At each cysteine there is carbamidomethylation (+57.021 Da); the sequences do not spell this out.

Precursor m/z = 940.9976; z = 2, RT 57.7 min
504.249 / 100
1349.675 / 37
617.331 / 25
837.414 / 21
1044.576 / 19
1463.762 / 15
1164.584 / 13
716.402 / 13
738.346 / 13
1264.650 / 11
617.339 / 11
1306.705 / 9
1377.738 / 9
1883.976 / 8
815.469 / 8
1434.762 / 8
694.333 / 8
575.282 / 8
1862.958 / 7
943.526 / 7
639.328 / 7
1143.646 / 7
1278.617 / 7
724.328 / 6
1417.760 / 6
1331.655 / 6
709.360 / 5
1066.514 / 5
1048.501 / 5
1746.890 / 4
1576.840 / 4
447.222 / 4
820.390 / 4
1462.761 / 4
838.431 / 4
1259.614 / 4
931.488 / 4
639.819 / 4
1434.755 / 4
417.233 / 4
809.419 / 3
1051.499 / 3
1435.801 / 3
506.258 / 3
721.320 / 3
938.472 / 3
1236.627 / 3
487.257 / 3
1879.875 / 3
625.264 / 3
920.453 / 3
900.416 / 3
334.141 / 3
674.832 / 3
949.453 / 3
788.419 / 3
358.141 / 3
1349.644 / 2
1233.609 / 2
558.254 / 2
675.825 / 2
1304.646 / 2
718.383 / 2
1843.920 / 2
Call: LGFEQYVTQVVIPMEK [confident]
Modified residues: none
Formula: C87H137N19O25S
Cleavages seen: 9 of 15
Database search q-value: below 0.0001
Source protein: Transcription termination/antitermination protein NusG (nusG, A0A3M7L621)
Taxon: Chryseobacterium nematophagum
Observed mass: 1879.981 Da
Order not fixed by the main ion series: L1-E4, P13-K16
Matched peaks:
504.25,y4
617.33,y5
716.40,y6
815.47,y7
943.53,y8
1044.58,y9
1143.65,y10
1306.71,y11
1434.76,y12
447.22,b4
575.28,b5
738.35,b6
837.41,b7
938.47,b8
1066.51,b9
1264.65,b11
1377.74,b12
558.25,b5-NH3
721.32,b6-NH3
820.39,b7-NH3
920.45,b8-H2O
1048.50,b9-H2O
809.42,a7
334.14,internal GFE
358.14,internal PME
Probably mixed in: TYAAMRPSATLNAIIDGI [z=2] - y4 417.23, b6 694.33, b9 949.45, b17 1746.89

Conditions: The sample was taken from Chryseobacterium nematophagum. Conditions of this sample: material: culture supernatant (secreted proteins); time: overnight culture; extract: TCA precipitation. The protease here was trypsin. Instrument = timsTOF HT.